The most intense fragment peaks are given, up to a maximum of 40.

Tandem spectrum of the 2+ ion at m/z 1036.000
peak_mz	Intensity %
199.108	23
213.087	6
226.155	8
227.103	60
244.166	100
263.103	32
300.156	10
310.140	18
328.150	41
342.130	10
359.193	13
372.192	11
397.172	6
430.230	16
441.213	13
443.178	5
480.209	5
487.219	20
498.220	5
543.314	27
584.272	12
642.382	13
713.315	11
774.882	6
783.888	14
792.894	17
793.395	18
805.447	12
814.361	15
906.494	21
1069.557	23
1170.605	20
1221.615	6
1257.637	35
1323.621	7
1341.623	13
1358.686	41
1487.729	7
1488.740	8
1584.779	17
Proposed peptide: [-17.0265]-QLFDPETSTYTYVIADPK (very high, 99%)
Calculated monoisotopic mass: 2069.9834 Da
Explained intensity: 92%
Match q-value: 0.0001
Observed mass: 2069.985 Da
Stretches of unproven order: Q1-F3, P17-K18
Labelled peaks: y2 = 244.166 | internal-PE = 227.103 | y12 = 1358.686 | internal-PET = 328.150 | y11 = 1257.637 | internal-FD = 263.103 | y5 = 543.314 | y9 = 1069.557 | internal-PE-CO = 199.108 | y8 = 906.494 | b4 = 487.219 | y10 = 1170.605 | y14 2+ iso1 = 793.395 | internal-PET-H2O = 310.140 | y14 2+ = 792.894 | y14 = 1584.779 | y4 = 430.230 | b7 = 814.361 | y14-H2O 2+ = 783.888 | y6 = 642.382 | y3 = 359.193 | b5 = 584.272 | y7 = 805.447 | b3 = 372.192 | b6 = 713.315 | internal-DPE = 342.130 | internal-IAD = 300.156 | y2-H2O = 226.155 | y13 iso1 = 1488.740 | y13 = 1487.729 | internal-DP = 213.087 | internal-DPET = 443.178

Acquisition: Sample from Synechocystis sp. PCC 6803 substr. GT-I. The study asks why oscillating transcription under day-night cycles does not translate into oscillating protein levels in cyanobacteria. Synechocystis sp. PCC 6803 was grown in a turbidostat photobioreactor under an artificial sinusoidal day-night light regime and sampled at five diurnal time points in duplicate. The runs are the shotgun proteomics layer of a transcriptome, translatome and proteome comparison. Conditions of this sample: strain: PCC 6803 substrain GT-I; material: cells; medium: BG-11; setting: turbidostat photobioreactor, artificial day-night light regime, 7% CO2. Digested with trypsin. Fragment spectra were generated by HCD and measured on Q Exactive HF.